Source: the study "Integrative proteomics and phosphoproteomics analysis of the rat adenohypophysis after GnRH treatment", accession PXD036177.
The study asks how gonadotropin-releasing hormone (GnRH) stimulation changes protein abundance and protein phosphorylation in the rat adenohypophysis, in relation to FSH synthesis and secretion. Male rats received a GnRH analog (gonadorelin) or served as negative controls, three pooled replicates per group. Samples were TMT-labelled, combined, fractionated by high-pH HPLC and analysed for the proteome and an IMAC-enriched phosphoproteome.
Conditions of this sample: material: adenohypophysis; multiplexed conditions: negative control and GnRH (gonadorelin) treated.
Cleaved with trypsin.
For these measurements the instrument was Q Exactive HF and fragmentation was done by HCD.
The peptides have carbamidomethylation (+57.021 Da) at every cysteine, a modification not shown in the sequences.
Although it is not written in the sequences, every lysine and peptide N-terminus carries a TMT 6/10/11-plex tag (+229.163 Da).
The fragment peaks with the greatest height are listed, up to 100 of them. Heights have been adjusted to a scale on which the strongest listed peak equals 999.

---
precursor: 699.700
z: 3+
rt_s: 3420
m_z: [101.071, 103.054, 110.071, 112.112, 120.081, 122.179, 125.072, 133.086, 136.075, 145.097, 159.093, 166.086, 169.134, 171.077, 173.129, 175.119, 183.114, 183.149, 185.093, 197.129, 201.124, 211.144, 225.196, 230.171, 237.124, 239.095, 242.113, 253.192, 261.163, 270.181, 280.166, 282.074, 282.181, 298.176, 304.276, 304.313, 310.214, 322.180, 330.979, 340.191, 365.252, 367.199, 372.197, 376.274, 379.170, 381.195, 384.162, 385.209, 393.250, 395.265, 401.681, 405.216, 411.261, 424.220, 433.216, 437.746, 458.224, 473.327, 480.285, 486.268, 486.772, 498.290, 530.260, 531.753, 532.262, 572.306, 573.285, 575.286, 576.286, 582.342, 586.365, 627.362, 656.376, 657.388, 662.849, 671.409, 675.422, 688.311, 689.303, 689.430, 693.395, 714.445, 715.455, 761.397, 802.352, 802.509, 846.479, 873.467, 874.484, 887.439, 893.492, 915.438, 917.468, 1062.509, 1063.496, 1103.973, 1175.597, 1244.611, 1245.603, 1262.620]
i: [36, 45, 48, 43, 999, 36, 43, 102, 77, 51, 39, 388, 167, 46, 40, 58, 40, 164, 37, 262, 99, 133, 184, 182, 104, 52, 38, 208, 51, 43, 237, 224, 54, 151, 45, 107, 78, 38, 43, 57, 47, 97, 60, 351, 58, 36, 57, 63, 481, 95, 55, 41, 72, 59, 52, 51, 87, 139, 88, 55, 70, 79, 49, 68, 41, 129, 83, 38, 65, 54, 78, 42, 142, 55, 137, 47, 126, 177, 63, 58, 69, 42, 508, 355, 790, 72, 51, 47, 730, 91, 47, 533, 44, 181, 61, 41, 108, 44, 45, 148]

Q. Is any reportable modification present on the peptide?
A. Modifications to report: none.

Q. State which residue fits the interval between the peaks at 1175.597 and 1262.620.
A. The gap is 87.023, which matches serine (S), residue mass 87.032.

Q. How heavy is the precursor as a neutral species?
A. The value is 2096.078 Da, the product of (m/z − 1.00728) and 3.

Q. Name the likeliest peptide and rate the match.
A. NDNDNIFLSPLSISTAF - firm

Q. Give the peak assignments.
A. 120.081 = immonium F; 166.086 = y1; 230.171 = tag ion; 237.124 = y2; 280.166 = internal LSP-H2O; 298.176 = internal LSP; 385.209 = internal SPLS; 411.261 = internal LSPL; 498.290 = internal PLSIS; 573.285 = b3; 688.311 = b4; 802.352 = b5; 887.439 = a6; 915.438 = b6; 1062.509 = b7; 1175.597 = b8; 1244.611 = b9-H2O; 1245.603 = b9-NH3; 1262.620 = b9

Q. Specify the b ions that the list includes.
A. b3, b4, b5, b6, b7, b8 and b9.

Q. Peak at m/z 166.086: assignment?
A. What appears at m/z 166.086 is y1, namely the last residue (F), charge 1+.

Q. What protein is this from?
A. Antithrombin-III (rCG_45963, A6ID68), residues 72 to 88 (other genes whose proteins hold it: 1).